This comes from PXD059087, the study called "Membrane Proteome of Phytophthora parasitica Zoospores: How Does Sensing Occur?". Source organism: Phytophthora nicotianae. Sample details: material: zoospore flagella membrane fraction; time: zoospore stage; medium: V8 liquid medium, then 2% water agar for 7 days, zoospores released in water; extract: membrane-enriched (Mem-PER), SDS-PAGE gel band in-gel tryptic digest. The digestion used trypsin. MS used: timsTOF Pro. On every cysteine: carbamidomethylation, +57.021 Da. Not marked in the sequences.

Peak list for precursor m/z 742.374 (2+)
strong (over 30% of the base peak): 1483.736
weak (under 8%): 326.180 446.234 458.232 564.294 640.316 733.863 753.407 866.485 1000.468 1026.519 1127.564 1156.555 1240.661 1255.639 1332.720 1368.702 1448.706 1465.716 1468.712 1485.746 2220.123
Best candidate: DQITCLLGHNGAGK, probability 99%
Calculated mass: 1482.7249 Da
Fragment assignments: y5 = 446.234, b4 = 458.232, y11^2+ = 564.294, y7 = 640.316, parent-NH3^2+ = 733.863, y8 = 753.407, y9 = 866.485, y10 = 1026.519, y11 = 1127.564, y12 = 1240.661, y13 = 1368.702, parent = 1483.736